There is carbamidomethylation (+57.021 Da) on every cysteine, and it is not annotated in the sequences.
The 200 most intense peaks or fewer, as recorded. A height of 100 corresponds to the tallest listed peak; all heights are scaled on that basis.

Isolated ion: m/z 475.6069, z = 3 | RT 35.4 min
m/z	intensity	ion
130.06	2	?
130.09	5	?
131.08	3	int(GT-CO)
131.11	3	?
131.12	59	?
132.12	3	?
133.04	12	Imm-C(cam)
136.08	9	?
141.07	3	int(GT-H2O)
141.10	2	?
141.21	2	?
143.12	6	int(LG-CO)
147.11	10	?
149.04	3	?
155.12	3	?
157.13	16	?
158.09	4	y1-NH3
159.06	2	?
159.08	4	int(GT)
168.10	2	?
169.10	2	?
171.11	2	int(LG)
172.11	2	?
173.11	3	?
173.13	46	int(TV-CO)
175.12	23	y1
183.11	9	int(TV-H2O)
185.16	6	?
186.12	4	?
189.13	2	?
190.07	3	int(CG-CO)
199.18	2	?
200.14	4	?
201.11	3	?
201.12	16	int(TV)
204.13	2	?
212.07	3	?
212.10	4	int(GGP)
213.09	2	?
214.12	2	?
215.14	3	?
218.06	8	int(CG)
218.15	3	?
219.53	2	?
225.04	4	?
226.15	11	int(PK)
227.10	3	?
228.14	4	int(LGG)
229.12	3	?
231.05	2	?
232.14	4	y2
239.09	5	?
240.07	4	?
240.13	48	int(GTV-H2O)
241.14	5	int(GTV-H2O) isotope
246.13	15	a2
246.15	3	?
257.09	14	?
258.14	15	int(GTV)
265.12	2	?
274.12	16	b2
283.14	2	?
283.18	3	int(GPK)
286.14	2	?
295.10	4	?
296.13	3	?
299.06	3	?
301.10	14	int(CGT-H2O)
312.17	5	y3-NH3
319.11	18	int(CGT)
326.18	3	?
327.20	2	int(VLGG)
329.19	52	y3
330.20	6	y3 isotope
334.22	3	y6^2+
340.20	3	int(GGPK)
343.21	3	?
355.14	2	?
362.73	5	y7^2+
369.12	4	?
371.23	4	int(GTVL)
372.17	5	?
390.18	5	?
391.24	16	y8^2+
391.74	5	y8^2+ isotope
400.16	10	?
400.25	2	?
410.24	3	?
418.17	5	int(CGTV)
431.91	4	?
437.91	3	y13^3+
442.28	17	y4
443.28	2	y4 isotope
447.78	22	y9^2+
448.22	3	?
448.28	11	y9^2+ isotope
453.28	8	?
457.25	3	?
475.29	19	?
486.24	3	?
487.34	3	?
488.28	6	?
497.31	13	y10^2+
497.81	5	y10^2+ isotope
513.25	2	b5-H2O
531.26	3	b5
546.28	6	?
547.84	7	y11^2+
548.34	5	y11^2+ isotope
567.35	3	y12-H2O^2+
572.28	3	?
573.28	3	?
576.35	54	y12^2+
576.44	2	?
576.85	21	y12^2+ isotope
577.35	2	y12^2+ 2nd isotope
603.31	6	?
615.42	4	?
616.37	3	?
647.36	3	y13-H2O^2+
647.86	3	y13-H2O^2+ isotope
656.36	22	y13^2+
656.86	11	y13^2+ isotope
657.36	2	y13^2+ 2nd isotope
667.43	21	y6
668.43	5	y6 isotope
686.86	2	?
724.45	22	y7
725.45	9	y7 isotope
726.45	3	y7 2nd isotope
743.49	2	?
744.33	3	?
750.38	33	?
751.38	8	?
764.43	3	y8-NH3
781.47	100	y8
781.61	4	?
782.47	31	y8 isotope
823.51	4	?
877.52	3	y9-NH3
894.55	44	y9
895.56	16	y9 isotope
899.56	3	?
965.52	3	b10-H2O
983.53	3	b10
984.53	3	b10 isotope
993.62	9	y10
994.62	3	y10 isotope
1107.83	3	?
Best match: LCGTVLGGPKLPGR, 0.99
Chemical formula: C62H109N19O17S; Calculated mass: 1423.7970 Da; Precursor error: +1.3 ppm; Matched intensity: 69%; Bonds covered: 12 of 13; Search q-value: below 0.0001; Precursor neutral mass: 1423.799 Da; Order taken from the database: P9-K10

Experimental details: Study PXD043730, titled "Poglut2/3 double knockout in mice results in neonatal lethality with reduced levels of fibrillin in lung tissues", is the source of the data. The sample was sourced from Mus musculus. Protease used: trypsin. Precursors were fragmented using HCD; instrument: Q Exactive.